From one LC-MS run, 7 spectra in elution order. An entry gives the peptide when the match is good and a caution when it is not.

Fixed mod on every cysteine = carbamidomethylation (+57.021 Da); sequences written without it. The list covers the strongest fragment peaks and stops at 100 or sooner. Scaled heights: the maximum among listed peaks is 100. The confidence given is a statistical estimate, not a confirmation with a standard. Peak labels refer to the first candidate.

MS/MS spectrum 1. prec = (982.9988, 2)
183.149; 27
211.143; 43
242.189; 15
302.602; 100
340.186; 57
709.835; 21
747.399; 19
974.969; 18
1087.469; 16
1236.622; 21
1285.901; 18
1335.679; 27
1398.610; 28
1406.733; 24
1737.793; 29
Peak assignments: 747.399 -> y7, 1236.622 -> y11, 1335.679 -> y12, 1406.733 -> y13
Leading candidate: GIN[Deamidated]SSVAVFQDVTGNAKEK (about even, 55%)

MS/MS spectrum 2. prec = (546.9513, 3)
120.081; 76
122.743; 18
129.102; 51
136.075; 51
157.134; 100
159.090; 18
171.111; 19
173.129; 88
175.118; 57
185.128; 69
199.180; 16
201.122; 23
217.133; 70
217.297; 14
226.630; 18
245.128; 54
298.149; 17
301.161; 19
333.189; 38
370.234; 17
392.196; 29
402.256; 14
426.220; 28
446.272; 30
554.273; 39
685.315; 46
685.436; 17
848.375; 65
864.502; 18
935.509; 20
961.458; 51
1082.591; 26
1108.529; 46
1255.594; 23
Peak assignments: 175.118 -> y1, 426.220 -> y3, 554.273 -> y4, 685.315 -> y5, 848.375 -> y6, 961.458 -> y7, 1108.529 -> y8, 1255.594 -> y9, 185.128 -> b2, 935.509 -> b8-H2O, 157.134 -> a2, 217.133 -> internal PF-CO, 245.128 -> internal PF, 392.196 -> internal PFF, 120.081 -> Imm-F, 136.075 -> Imm-Y
Leading candidate: ALTPFFLYMQHNR selected as M+1 (almost certain, 99%)

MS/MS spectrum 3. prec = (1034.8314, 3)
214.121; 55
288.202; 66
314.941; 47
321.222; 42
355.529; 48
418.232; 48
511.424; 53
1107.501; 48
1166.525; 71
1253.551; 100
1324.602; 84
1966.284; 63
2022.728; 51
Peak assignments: 288.202 -> y2, 1166.525 -> y10, 1253.551 -> y11, 1324.602 -> y12
Leading candidate: ATDEVIQHGGALGLGVAGMASGDEGLYEDLR selected as M+1 (about even, 55%)

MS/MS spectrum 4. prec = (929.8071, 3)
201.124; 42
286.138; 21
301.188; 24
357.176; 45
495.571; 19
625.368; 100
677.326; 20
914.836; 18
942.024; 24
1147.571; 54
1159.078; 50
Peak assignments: 301.188 -> y3, 625.368 -> y6, 1147.571 -> y10, 357.176 -> b4, 201.124 -> internal LS, 286.138 -> internal GLD
Leading candidate: AGLDLSGPSIEEIKNNPYFDPNLGPK selected as M+2 (less likely, 25%); or AGLDLSGPSIEEIKNN[Deamidated]PYFDPNLGPK selected as M+1 (less likely, 20%); or AGLDLSGPSIEEIKN[Deamidated]NPYFDPNLGPK selected as M+1 (less likely, 15%)
Deamidation and a 13C precursor both add about 1 Da.

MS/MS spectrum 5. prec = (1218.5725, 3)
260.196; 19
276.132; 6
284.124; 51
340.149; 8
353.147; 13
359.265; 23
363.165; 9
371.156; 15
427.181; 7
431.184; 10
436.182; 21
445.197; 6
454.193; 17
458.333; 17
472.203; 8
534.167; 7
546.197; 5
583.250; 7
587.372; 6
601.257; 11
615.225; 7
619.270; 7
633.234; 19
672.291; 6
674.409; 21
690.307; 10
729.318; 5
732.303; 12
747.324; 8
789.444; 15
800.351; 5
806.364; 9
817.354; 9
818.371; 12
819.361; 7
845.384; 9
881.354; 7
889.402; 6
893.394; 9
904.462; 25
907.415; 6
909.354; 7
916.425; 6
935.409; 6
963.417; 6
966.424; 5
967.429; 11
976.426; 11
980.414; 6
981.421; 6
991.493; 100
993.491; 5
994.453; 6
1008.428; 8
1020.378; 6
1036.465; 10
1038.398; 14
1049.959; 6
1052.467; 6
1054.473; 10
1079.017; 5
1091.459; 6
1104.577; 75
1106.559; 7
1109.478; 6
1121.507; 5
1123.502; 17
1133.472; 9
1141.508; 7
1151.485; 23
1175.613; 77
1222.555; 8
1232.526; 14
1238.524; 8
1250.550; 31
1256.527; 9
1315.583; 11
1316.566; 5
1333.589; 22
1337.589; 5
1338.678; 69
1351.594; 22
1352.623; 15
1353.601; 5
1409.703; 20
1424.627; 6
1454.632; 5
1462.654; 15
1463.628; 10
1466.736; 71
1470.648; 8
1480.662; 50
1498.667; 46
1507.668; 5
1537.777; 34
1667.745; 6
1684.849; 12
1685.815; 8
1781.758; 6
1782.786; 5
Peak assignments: nothing assigned
Leading candidate: unknown

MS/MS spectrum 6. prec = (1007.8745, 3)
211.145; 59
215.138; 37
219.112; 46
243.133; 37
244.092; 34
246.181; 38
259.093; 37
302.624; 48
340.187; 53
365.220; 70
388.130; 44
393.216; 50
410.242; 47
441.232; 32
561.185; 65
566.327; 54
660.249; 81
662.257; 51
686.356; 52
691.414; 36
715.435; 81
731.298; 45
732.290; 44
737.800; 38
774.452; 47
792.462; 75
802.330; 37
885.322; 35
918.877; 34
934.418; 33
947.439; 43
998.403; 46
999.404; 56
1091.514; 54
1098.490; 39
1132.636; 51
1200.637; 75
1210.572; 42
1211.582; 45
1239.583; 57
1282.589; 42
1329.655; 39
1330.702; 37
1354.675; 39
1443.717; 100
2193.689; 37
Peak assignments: 246.181 -> y2, 715.435 -> y6, 1200.637 -> y11, 410.242 -> b4, 691.414 -> b7, 792.462 -> b8, 393.216 -> b4-NH3, 774.452 -> b8-H2O, 340.187 -> internal PLE, 441.232 -> internal TPLE, 686.356 -> internal PLEFAQ
Leading candidate: QPAIPAITPLEFAQVNEGDEAIVQELVK selected as M+2 (highly likely, 90%)

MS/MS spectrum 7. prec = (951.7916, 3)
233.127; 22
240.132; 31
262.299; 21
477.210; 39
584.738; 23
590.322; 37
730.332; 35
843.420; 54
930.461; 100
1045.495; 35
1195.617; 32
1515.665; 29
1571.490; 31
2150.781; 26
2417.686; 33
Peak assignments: 590.322 -> y6, 930.461 -> y9, 1045.495 -> y10, 730.332 -> b7, 843.420 -> b8, 240.132 -> internal PAA
Leading candidate: IGMADELIPYFSVAWNDPENPAAGFK selected as M+1 (about even, 55%)

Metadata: Taxonomy: Aspergillus brasiliensis CBS 101740. Conditions of this sample: strain: CBS 101740; material: conidia; treatment: untreated control; dose: 0 J/cm2. Digestion of the proteins employed trypsin. The instrument in this experiment was Q Exactive HF.